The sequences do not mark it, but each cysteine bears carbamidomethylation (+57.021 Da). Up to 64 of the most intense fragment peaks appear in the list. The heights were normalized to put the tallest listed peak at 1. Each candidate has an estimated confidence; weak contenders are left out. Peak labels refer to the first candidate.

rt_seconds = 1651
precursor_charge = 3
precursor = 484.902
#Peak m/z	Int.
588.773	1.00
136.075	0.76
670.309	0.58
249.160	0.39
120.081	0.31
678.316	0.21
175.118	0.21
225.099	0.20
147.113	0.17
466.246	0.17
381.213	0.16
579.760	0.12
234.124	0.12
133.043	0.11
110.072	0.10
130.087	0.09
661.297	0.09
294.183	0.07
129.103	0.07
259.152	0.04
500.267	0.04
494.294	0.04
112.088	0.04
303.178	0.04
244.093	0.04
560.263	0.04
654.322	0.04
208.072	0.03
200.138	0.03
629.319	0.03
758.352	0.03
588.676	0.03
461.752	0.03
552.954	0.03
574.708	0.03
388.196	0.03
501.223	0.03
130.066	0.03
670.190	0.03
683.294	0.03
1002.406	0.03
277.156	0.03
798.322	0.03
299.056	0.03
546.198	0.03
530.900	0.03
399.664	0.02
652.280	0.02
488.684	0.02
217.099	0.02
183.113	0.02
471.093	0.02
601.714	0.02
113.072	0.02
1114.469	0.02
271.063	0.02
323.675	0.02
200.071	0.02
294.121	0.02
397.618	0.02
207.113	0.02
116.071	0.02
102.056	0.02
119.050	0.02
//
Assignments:
y1: 175.118
y3++: 259.152
y4++: 323.675
y5++: 388.196
y8++: 560.263
y9++: 588.773
y10++: 670.309
b2: 277.156
b6: 678.316
y3-NH3: 500.267
y4-NH3: 629.319
y5-NH3: 758.352
y7-NH3++: 501.223
y9-H2O++: 579.760
y10-H2O++: 661.297
a2: 249.160
int(NE): 244.093
E immonium: 102.056
R-NH3 immonium: 112.088
Y immonium: 136.075
Match: LYGTNEEEWRR
Certainty: confident
Intensity explained: 60%
Bonds covered: 7 of 10
From protein: Procathepsin L (Ctsl, P07154)
Taxon: Rattus norvegicus
Order not shown by the fragments: T4-E6, W9-R10

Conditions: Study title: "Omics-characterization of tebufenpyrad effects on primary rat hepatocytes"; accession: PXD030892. This one is from Rattus norvegicus. Recorded for this sample: treatment: vehicle (DMSO); dose: 0 µM (1% DMSO); time: 24 h. The digest was prepared with trypsin. The data come from Q Exactive.